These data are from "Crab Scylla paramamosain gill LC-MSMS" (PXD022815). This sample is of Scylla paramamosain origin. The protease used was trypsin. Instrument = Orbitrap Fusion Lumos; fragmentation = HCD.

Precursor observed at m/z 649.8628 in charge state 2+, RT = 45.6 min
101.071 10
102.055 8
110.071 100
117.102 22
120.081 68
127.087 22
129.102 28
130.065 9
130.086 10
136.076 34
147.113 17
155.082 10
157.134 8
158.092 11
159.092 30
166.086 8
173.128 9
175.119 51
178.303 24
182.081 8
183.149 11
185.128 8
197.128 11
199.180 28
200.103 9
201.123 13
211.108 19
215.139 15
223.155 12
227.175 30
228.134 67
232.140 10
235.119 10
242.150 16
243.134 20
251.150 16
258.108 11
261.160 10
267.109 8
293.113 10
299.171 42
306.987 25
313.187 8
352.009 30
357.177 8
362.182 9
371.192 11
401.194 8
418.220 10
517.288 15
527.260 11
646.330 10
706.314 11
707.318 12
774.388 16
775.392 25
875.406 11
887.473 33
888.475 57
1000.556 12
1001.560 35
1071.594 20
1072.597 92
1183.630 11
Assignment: VQAILQEVWGR
Estimated confidence: 0.99
Calculated monoisotopic mass: 1297.7143 Da
Mass error: -2.5 ppm
Matched intensity: 30%
From protein: Hypoxia up-regulated protein 1 (O3P69_019419, A0AAW0SVQ2)
Protein positions: 362-372
Protein's organism: Scylla paramamosain
Neutral mass: 1297.711 Da
Order not fixed by the main ion series: V1-Q2
Ions assigned: y_1 at 175.119 | y_2 at 232.140 | y_3 at 418.220 | y_4 at 517.288 | y_5 at 646.330 | y_6 at 774.388 | y_7 at 887.473 | y_8 at 1000.556 | y_9 at 1071.594 | b_2 at 228.134 | b_3 at 299.171 | y_1-NH3 at 158.092 | y_3-NH3 at 401.194 | b_2-NH3 at 211.108 | int. QAI at 313.187 | int. QEV at 357.177 | int. LQE at 371.192 | Q immonium at 101.071 | E immonium at 102.055 | W immonium at 159.092